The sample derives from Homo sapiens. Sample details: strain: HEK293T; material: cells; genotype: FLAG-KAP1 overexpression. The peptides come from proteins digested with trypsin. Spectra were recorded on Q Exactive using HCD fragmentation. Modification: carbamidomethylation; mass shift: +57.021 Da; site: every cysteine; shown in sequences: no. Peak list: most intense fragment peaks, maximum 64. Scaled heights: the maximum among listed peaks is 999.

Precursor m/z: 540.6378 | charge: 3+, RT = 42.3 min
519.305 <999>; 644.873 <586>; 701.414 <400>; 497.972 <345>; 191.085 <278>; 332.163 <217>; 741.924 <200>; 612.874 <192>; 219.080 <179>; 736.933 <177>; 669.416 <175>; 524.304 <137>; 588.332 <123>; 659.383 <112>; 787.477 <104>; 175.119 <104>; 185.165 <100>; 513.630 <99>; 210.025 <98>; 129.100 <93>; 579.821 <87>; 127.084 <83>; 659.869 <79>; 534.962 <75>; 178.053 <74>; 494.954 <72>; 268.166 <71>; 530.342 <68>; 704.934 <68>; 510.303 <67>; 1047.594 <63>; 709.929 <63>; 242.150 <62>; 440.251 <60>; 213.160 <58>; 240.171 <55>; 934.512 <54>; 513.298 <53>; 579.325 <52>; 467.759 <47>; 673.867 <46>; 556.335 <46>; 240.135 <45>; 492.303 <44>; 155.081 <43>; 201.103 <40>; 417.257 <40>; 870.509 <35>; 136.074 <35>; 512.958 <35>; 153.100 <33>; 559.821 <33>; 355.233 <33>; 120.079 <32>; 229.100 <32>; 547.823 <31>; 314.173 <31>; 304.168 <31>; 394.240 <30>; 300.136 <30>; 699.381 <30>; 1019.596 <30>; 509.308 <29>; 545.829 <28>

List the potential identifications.
M(ox)AILQIM(ox)KELNKR [secure]

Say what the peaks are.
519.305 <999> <precursor-CH4SO^3+>; 644.873 <586> <y10^2+>; 701.414 <400> <y11^2+>; 497.972 <345> <?>; 191.085 <278> <a2>; 332.163 <217> <b3>; 741.924 <200> <?>; 612.874 <192> <y10-CH4SO^2+>; 219.080 <179> <b2>; 736.933 <177> <y12^2+>; 669.416 <175> <y11-CH4SO^2+>; 524.304 <137> <y8^2+>; 588.332 <123> <y9^2+>; 659.383 <112> <y5>; 787.477 <104> <y6>; 175.119 <104> <y1>; 185.165 <100> <?>; 513.630 <99> <?>; 210.025 <98> <?>; 129.100 <93> <?>; 579.821 <87> <y9-NH3^2+>; 127.084 <83> <?>; 659.869 <79> <?>; 534.962 <75> <precursor-NH3^3+>; 178.053 <74> <?>; 494.954 <72> <?>; 268.166 <71> <b3-CH4SO>; 530.342 <68> <y4>; 704.934 <68> <y12-CH4SO^2+>; 510.303 <67> <?>; 1047.594 <63> <y8>; 709.929 <63> <?>; 242.150 <62> <int. LQ>; 440.251 <60> <?>; 213.160 <58> <?>; 240.171 <55> <?>; 934.512 <54> <y7>; 513.298 <53> <?>; 579.325 <52> <y9-H2O^2+>; 467.759 <47> <y7^2+>; 673.867 <46> <?>; 556.335 <46> <y9-CH4SO^2+>; 240.135 <45> <?>; 492.303 <44> <y8-CH4SO^2+>; 155.081 <43> <b2-CH4SO>; 201.103 <40> <?>; 417.257 <40> <y3>; 870.509 <35> <y7-CH4SO>; 136.074 <35> <?>; 512.958 <35> <?>; 153.100 <33> <?>; 559.821 <33> <?>; 355.233 <33> <int. ILQ>; 120.079 <32> <?>; 229.100 <32> <?>; 547.823 <31> <?>; 314.173 <31> <?>; 304.168 <31> <a3>; 394.240 <30> <y6^2+>; 300.136 <30> <?>; 699.381 <30> <?>; 1019.596 <30> <?>; 509.308 <29> <b5-CH4SO>; 545.829 <28> <?>